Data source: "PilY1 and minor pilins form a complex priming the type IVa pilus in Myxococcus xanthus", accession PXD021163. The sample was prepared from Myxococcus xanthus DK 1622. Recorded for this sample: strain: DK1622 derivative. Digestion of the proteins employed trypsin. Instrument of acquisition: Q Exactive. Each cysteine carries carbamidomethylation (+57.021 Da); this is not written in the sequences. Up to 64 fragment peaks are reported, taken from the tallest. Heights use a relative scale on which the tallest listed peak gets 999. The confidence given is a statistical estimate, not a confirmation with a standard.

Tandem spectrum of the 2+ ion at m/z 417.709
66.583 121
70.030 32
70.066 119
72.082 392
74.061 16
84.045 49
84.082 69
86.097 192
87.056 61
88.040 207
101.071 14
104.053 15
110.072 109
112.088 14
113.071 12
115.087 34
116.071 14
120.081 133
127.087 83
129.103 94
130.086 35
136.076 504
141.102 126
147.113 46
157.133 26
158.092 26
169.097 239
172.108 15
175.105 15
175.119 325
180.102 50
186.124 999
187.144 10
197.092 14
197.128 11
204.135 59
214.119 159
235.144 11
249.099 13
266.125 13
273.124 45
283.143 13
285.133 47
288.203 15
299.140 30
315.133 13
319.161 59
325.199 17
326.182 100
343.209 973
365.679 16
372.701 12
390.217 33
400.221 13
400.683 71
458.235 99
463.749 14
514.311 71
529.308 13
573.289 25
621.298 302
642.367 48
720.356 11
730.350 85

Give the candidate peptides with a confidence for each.
- NVYDPAR - 99%

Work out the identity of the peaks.
175.119: y(1); 343.209: y(3); 458.235: y(4); 621.298: y(5); 214.119: b(2); 158.092: y(1)-NH3; 325.199: y(3)-H2O; 326.182: y(3)-NH3; 197.092: b(2)-NH3; 87.056: a(1); 186.124: a(2); 141.102: PA-CO internal; 169.097: PA internal; 70.066: imm. P; 72.082: imm. V; 88.040: imm. D; 112.088: imm. R-NH3; 136.076: imm. Y

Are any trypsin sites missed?
The peptide contains none.